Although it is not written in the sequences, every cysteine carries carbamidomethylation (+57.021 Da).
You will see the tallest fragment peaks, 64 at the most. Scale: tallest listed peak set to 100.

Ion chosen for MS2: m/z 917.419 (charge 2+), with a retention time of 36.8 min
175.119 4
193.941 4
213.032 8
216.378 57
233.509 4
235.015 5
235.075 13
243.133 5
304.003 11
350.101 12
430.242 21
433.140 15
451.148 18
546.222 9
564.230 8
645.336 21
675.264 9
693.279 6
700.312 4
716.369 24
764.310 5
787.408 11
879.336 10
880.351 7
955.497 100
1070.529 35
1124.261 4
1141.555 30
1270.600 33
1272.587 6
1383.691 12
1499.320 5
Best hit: M(ox)SDTLEADPAAAGGTPSAR, 99%
Modifications: oxidation on M1
Elemental formula: C73H120N22O31S
Theoretical neutral mass: 1832.8211 Da
Matched intensity: 78%
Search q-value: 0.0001
Taxon: Danio rerio
Fragment assignments: 175.119 -> y1, 235.075 -> b2, 243.133 -> internal LE, 350.101 -> b3, 430.242 -> y4, 433.140 -> b4-H2O, 451.148 -> b4, 546.222 -> b5-H2O, 564.230 -> b5, 645.336 -> y7, 675.264 -> b6-H2O, 693.279 -> b6, 700.312 -> b7-CH4SO, 716.369 -> y8, 764.310 -> b7, 787.408 -> y9, 879.336 -> b8, 955.497 -> y11, 1070.529 -> y12, 1141.555 -> y13, 1270.600 -> y14, 1383.691 -> y15

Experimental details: Species: Danio rerio. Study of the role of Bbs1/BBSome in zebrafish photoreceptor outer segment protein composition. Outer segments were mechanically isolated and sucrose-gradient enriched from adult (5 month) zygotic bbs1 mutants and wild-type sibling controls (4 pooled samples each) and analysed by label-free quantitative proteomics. Conditions of this sample: material: photoreceptor outer segments (retina); genotype: bbs1 knockout; time: adult, 5 months; extract: sucrose gradient enriched outer segments. The enzyme used for digestion was trypsin. Mass spectrometer Q Exactive HF, fragmentation HCD.